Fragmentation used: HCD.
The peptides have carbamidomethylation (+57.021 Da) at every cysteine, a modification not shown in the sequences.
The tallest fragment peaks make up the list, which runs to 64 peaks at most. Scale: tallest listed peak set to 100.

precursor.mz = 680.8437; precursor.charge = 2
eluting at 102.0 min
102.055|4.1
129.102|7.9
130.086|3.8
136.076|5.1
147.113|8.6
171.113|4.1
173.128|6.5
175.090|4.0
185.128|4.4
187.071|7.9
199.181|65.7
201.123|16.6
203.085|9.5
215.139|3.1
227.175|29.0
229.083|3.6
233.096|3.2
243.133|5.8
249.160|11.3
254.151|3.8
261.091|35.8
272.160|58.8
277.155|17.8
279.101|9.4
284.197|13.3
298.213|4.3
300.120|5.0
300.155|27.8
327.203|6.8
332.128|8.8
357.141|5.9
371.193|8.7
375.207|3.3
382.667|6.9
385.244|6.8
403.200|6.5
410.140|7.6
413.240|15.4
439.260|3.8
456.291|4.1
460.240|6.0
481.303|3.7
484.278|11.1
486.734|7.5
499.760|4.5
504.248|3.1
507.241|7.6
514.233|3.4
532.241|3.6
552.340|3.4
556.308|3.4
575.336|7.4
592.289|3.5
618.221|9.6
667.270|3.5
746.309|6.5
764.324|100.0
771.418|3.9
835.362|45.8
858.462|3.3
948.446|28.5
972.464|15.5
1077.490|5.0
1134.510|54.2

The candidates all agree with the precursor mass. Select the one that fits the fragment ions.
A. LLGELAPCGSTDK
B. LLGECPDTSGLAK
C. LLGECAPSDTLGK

A, namely LLGELAPCGSTDK. Compare the matched b and y ions: 12 for A, 7 for B and 7 for C.

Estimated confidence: 0.99
Fragment assignments:
m/z 147.11: y1
m/z 507.24: y5
m/z 667.27: y6
m/z 764.32: y7
m/z 382.67: y7(2+)
m/z 835.36: y8
m/z 948.45: y9
m/z 1077.49: y10
m/z 1134.51: y11
m/z 227.18: b2
m/z 284.20: b3
m/z 413.24: b4
m/z 129.10: y1-H2O
m/z 130.09: y1-NH3
m/z 746.31: y7-H2O
m/z 199.18: a2
m/z 385.24: a4
m/z 171.11: LG internal
m/z 185.13: LA internal
m/z 187.07: GE internal
m/z 215.14: EL-CO internal
m/z 243.13: EL internal
m/z 300.16: LGE internal
m/z 371.19: GELA internal
m/z 618.22: PCGSTD internal
m/z 102.06: imm(E)